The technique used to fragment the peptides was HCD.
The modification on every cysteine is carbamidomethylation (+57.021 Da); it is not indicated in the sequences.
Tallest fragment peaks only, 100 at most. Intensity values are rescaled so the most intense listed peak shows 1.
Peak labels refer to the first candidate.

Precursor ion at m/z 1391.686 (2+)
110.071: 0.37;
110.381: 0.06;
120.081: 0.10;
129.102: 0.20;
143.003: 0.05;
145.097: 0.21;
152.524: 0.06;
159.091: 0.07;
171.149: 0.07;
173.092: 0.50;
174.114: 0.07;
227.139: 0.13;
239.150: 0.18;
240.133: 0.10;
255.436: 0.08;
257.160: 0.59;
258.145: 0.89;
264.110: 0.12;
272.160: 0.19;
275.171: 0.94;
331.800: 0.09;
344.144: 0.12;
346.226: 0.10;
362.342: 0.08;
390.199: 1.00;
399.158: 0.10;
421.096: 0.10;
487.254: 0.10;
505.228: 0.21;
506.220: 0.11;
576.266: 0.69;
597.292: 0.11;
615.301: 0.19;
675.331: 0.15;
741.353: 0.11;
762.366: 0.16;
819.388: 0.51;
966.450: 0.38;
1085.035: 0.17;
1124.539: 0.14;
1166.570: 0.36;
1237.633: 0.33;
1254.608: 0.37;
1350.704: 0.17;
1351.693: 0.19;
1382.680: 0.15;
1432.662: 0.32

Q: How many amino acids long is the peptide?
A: Peptide length = 25 residues.

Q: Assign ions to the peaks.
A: {"y2 +QK": 275.17, "y3 +D": 390.20, "y4 +D": 505.23, "y5 +A": 576.27, "y6 +V": 675.33, "y7 +S": 762.37, "y8 +G": 819.39, "y9 +F": 966.45, "y11 +SL": 1166.57, "y13 +HE": 1432.66, "b2 +TA": 173.09, "b3 +V": 272.16, "b6 +VED": 615.30, "b10": 1124.54, "b11 +L": 1237.63, "b12 +L": 1350.70, "b23(2+)": 1254.61, "y1-H2O": 129.10, "y2-H2O": 257.16, "y2-NH3": 258.15, "b6-H2O": 597.29, "a2": 145.10, "prec-H2O(2+)": 1382.68, "internal VED": 344.14, "immonium H": 110.07, "immonium F": 120.08, "immonium W": 159.09}

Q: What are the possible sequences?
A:
1. TAVVEDVSWHLLHESLFGSVADDQK [0.99]

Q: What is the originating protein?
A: Histone-binding protein RBBP4 (RBBP4, Q09028), residues 227 to 251.

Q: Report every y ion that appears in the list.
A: y2, y3, y4, y5, y6, y7, y8, y9, y11 and y13.

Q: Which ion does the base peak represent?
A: The identity of the m/z 390.199 peak is y3: the last 3 residues (DQK), charge 1+.

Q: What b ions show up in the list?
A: b2, b3, b6, b10, b11, b12 and b23.